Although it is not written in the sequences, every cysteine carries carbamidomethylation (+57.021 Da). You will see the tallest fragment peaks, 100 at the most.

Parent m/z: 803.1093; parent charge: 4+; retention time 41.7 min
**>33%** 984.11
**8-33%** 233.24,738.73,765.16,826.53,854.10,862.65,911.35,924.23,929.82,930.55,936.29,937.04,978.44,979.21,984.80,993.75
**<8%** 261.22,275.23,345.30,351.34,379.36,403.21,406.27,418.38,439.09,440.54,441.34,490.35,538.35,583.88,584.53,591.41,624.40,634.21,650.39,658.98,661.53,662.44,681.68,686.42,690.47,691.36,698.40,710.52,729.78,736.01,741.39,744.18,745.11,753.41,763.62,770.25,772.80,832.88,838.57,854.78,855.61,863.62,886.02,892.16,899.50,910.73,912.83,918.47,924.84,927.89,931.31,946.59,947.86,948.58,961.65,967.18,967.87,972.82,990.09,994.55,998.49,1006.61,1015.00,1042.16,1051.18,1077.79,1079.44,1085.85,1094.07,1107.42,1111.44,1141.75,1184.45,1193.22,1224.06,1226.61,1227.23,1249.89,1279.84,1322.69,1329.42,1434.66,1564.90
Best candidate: FIYGGCQGNNNNFQSENVCKDICSQKK 0.99
Mass error: -1.4 ppm
Share of listed intensity explained: 39%
Backbone bonds with an ion: 15 of 26
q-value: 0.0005
Identified fragments:
a2	233.24
b2	261.22
y2	275.23
y3	403.21
y4	490.35
b5	538.35
y5	650.39
b6	698.40
y18+++	738.73
b7	826.53
y14++	862.65
y24+++	929.82
y15++	936.29
y25+++ or y16-H2O++	984.11
y16-NH3++	984.80
y8	1006.61
b10	1111.44
b21++	1224.06

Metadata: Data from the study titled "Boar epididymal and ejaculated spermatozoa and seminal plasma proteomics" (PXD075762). The sample material stems from Sus scrofa domesticus. The study characterises the proteomes of boar epididymal spermatozoa, ejaculated spermatozoa and seminal plasma to identify seminal plasma proteins bound to ejaculated sperm. Pooled samples from several boars were separated by SDS-PAGE into 20 gel bands each, and each band was analysed by nanoLC-MS/MS, in technical triplicate for the sperm samples. The sample: strain: Pietrain; material: epididymal spermatozoa; health: mature fertile; fraction: gel band 17; extract: SDS extraction, SDS-PAGE in-gel tryptic digest. The sample was digested using trypsin. Acquisition details: instrument LTQ Orbitrap Velos, fragmentation CID. Fragments were measured at unit resolution, so match them within 0.5 m/z.